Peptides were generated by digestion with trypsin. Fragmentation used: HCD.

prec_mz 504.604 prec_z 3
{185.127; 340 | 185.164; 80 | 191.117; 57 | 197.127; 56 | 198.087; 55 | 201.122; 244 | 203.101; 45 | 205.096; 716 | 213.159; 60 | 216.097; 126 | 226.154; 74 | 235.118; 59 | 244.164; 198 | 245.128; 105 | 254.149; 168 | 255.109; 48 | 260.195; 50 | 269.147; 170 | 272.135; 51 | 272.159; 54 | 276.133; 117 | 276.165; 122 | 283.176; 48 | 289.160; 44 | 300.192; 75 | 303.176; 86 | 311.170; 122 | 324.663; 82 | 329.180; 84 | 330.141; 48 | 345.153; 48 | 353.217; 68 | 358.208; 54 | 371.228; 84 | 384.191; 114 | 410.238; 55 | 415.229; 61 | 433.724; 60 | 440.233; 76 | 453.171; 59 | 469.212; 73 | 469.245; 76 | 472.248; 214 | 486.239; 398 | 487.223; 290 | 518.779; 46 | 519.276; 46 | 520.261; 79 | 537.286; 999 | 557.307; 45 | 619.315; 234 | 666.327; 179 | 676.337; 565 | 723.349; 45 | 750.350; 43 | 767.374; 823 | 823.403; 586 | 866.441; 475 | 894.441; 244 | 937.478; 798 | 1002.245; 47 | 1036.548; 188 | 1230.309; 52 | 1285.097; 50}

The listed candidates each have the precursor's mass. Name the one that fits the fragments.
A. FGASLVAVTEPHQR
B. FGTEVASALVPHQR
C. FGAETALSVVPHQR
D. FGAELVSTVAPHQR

Final answer: A, FGASLVAVTEPHQR.

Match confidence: secure, 99%
What each peak is: 537.286 = y4, 767.374 = y6, 937.478 = y8, 205.096 = b2, 866.441 = y7, 201.122 = internal SL, 1036.548 = y9, 666.327 = y5, 269.147 = y4^2, 254.149 = internal ASL-H2O, 216.097 = internal GAS, 276.133 = b3, 384.191 = y6^2, 303.176 = y2, 329.180 = internal GASL, 371.228 = internal ASLV, 324.663 = y5-H2O^2, 185.164 = internal LV-CO, 520.261 = y4-NH3, 440.233 = y3, 469.245 = y8^2, 300.192 = internal SLV, 213.159 = internal LV, 433.724 = y7^2, 235.118 = internal PH, 198.087 = internal GAS-H2O, 272.159 = internal ASL, 345.153 = b4-H2O, 519.276 = y4-H2O, 518.779 = y9^2, 557.307 = b6-H2O, 750.350 = y6-NH3
Further peaks fit a co-eluting peptide: IAFGFGGNPK/2 at m/z 504.27, with 185.127 = b2, 244.164 = y2, 358.208 = y3, 415.229 = y4, 472.248 = y5, 619.315 = y6, 676.337 = y7, 823.403 = y8, 894.441 = y9